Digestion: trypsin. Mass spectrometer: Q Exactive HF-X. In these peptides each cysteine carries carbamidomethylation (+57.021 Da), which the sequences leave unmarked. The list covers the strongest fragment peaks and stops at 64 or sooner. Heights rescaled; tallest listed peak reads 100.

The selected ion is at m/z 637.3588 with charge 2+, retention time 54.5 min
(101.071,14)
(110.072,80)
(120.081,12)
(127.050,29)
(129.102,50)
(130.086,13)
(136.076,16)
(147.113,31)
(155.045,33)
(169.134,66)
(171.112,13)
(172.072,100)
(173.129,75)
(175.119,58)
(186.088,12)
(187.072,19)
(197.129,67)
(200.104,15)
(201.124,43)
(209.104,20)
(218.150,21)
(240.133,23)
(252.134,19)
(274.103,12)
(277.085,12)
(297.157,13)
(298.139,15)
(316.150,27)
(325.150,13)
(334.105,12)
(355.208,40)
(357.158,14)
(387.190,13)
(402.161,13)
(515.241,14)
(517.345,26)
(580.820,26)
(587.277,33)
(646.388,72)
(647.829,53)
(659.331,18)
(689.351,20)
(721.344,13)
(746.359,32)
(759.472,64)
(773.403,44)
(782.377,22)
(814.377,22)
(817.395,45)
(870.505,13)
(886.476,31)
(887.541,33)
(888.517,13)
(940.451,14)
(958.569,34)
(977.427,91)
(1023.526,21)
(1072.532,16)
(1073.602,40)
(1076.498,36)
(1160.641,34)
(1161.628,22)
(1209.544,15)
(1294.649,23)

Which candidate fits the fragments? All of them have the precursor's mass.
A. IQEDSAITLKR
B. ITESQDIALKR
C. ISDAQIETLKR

C; ISDAQIETLKR. Matched fragment ions of the b and y series: 4 for A, 3 for B and 13 for C.

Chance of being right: 0.99
Identified fragments:
175.119 → y1
517.345 → y4
646.388 → y5
759.472 → y6
887.541 → y7
958.569 → y8
1073.602 → y9
1160.641 → y10
580.820 → y10^2
201.124 → b2
316.150 → b3
387.190 → b4
515.241 → b5
870.505 → y7-17
298.139 → b3-18
173.129 → a2
274.103 → internal-SDA
402.161 → internal-SDAQ
101.071 → immonium Q
Further peaks fit a co-eluting peptide: VPVCASCGGPIR, charge 2, m/z 636.81; its peaks: b2 197.129, y6 659.331, y7 746.359, y8 817.395, y9 977.427, y10 1076.498